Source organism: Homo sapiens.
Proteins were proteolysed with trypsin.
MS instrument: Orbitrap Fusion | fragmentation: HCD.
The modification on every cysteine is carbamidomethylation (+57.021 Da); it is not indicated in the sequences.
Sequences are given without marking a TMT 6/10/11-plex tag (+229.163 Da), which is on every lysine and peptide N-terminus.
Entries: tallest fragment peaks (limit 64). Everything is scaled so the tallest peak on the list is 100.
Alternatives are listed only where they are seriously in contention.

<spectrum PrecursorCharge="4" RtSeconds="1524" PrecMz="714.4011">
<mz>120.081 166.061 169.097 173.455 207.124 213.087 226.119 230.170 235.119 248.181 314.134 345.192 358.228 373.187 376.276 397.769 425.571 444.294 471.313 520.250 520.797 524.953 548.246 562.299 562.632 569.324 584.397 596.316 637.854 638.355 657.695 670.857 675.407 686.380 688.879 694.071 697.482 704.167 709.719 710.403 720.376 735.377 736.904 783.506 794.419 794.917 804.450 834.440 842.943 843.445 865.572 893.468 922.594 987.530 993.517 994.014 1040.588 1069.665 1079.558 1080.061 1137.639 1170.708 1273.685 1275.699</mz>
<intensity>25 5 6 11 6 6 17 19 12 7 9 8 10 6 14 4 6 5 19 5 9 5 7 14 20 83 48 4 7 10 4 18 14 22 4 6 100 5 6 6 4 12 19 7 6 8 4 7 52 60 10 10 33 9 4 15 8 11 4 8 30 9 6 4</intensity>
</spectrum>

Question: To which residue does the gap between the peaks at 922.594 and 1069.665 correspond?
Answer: Measured gap 147.071 versus residue mass 147.068: a match to phenylalanine (F).

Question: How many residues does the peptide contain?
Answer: A total of 22 residues.

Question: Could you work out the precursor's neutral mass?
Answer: 2853.575 Da. Working: subtract the proton mass 1.00728 from the m/z, then multiply by 4.

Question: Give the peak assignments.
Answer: imm. F at 120.08; int PA at 169.10; int PH-CO at 207.12; int PD at 213.09; int PAG at 226.12; whole tag at 230.17; int PH at 235.12; int TPD at 314.13; b1 at 358.23; int PAGF at 373.19; y1 at 376.28; y9+++ at 425.57; b2 at 471.31; y7++ at 520.80; int PDTPH at 548.25; y13+++ at 562.30; y13+++ M+1 at 562.63; y8++ at 569.32; b3 at 584.40; y9++ at 637.85; y9++ M+1 at 638.36; y10++ at 686.38; b4 at 697.48; y11++ at 736.90; y5 at 783.51; y12++ at 794.42; y12++ M+1 at 794.92; y13++ at 842.94; y13++ M+1 at 843.45; b6 at 865.57; y14++ at 893.47; b7 at 922.59; y7 at 1040.59; b8 at 1069.67; y18++ at 1079.56; y18++ M+1 at 1080.06; y8 at 1137.64; b9 at 1170.71

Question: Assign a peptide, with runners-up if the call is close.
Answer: QILLPAGFTPDTPHPPCPPGRK - 0.99

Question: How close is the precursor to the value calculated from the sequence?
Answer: Calculation gives m/z 714.4005, hence an error of +0.8 ppm.

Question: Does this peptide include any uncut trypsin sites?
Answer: Yes, 1; the enzyme did not cut after R21.

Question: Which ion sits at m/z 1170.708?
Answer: m/z 1170.708 is due to b9, that is, the first 9 residues (QILLPAGFT), charge 1+.